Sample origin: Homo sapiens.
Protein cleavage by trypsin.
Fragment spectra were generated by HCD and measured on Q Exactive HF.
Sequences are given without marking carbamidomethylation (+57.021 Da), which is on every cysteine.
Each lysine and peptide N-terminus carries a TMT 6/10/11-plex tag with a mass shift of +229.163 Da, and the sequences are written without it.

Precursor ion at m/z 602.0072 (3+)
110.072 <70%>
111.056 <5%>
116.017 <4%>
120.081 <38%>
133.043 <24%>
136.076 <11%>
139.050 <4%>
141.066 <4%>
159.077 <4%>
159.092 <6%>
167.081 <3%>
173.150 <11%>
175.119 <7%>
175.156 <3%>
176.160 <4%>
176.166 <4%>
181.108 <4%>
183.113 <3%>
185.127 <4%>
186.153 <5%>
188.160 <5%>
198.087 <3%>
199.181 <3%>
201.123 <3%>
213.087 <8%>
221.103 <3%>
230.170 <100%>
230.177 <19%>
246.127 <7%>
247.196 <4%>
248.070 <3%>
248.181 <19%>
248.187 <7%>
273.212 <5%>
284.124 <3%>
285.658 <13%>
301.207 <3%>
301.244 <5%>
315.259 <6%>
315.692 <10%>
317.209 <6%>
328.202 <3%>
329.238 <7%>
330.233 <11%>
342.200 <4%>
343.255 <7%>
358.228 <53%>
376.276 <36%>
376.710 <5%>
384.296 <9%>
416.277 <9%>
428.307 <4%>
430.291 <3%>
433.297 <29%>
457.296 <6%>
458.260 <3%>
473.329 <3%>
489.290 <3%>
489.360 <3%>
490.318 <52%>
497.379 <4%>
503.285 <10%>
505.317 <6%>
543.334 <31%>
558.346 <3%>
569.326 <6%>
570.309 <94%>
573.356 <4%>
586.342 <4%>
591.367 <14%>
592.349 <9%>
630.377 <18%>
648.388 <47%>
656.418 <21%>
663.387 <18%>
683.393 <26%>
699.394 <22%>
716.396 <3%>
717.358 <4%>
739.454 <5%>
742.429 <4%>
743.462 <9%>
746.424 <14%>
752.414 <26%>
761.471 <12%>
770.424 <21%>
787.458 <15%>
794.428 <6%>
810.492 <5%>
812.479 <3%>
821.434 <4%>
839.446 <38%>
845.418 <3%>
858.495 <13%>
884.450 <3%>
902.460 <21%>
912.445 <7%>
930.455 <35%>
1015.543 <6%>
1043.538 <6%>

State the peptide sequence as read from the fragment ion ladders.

The uncharged mass of the precursor at m/z 602.0072 (3+) is 1803.000 Da.

With water plus a proton (19.018) as the starting point, the y ladder from the C-terminus reads:
y1 376.276: +357.258 = K(+229.16)
y2 433.297: +57.021 = G
y3 490.318: +57.021 = G
y4 591.367: +101.049 = T
y5 648.388: +57.021 = G
y6 761.471: +113.083 = L/I
Gap from the last y ion to MH+: 1042.54 = an open gap

Beginning at a proton (1.007), read the b ions from the N-terminus:
b1 358.228: +357.221 = Q with the terminal +229.16
b3 570.309: +212.081 = a gap, perhaps D + P
b4 683.393: +113.084 = L/I
b5 770.424: +87.031 = S
b6 930.455: +160.031 = C(+57.02)
b7 1043.538: +113.083 = L/I

The steps fix Q[gap 212.081]LSCLLGTGGK, where a mass stands for residues that they leave open. L stands for leucine or isoleucine, which have the same mass.

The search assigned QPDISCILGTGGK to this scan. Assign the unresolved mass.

212.081 = PD (calculated 212.080)
Its calculated mass is 1802.997 Da, and the precursor gives 1803.000.

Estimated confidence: 99%
Ion assignments:
* 133.04 = immonium C(cam)
* 230.17 = whole tag
* 315.69 = y5-H2O++
* 330.23 = a1
* 358.23 = b1
* 376.28 = y1
* 433.30 = y2
* 490.32 = y3
* 570.31 = b3
* 573.36 = y4-H2O
* 591.37 = y4
* 630.38 = y5-H2O
* 648.39 = y5
* 683.39 = b4
* 742.43 = a5
* 743.46 = y6-H2O
* 752.41 = b5-H2O
* 761.47 = y6
* 770.42 = b5
* 902.46 = a6
* 912.45 = b6-H2O
* 930.46 = b6
* 1015.54 = a7
* 1043.54 = b7